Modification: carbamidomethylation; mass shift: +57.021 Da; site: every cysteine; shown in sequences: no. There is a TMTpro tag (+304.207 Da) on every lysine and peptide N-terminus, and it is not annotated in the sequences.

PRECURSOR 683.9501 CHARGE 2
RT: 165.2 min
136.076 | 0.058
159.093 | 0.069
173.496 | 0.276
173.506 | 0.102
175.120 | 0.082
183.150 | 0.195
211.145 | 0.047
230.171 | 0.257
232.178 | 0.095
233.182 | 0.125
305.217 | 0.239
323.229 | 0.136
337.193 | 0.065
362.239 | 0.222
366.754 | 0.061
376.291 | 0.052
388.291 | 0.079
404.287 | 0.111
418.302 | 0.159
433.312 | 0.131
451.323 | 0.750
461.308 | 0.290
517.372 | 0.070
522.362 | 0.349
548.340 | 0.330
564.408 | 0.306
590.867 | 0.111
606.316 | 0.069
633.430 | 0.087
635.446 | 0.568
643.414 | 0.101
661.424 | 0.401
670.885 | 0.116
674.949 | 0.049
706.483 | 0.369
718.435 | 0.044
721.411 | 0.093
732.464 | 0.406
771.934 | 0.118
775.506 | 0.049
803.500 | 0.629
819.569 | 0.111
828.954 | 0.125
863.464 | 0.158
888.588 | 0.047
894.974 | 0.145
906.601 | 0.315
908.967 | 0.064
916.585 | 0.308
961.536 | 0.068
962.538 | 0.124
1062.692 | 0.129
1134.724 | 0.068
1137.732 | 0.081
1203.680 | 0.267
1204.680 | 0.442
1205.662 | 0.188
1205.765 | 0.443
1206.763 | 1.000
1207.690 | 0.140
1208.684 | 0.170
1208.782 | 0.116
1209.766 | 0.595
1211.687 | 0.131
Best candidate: RSLAALK
Reliability: strong
Modified residues: only the fixed ones
Calculated monoisotopic mass: 1365.8953 Da
Precursor error: -7.1 ppm
Matched intensity: 42%
Protein: WD repeat-containing protein 7 (Wdr7, Q920I9)
Taxon: Mus musculus
Precursor neutral mass: 1365.886 Da
Order not fixed by the main ion series: none
Fragment assignments:
ion	m/z
y1	451.323
b5	803.500
y3	635.446
b4	732.464
b3	661.424
y4	706.483
b2	548.340
y6	906.601
b6	916.585
y2	564.408
b1	461.308
whole tag	305.217
a1	433.312
y5	819.569
b3-H2O	643.414
a3	633.430
precursor-H2O++	674.949
a5	775.506
y6-H2O	888.588

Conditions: Biological source: Mus musculus. Enzyme used for proteolysis: trypsin. Precursors were fragmented using HCD; instrument: Orbitrap Fusion.